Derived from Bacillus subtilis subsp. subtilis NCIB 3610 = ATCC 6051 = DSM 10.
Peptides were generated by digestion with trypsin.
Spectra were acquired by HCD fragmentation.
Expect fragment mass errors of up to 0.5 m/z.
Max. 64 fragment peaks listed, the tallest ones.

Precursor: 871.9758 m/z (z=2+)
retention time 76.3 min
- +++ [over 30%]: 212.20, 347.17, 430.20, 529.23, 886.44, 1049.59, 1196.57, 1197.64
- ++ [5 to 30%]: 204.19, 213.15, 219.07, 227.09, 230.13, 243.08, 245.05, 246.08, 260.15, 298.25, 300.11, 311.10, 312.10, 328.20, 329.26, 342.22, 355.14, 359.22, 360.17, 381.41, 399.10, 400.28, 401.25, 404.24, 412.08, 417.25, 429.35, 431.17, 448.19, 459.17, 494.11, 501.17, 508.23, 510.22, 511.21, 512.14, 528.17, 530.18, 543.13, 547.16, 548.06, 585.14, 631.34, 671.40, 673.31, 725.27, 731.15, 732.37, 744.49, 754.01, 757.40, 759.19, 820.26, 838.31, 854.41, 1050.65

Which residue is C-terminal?
K, lysine.

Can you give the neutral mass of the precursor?
The calculation (m/z − 1.00728) × 2 returns 1741.937 Da.

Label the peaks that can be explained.
1196.57 is y10, 430.20 is y4, 1197.64 is y10 isotope, 1049.59 is y9, 529.23 is b5-H2O, 347.17 is b3, 886.44 is y8, 246.08 is y2, 431.17 is y4 isotope, 448.19 is b4, 219.07 is b2, 1050.65 is y9 isotope, 757.40 is y7, 359.22 is y3, 547.16 is b5

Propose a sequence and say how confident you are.
1. SMQTVFYETLLALVK (very high, 99%)

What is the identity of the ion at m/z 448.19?
The peak at m/z 448.19 comes from b4, that is, the first 4 residues (SMQT), charge 1+.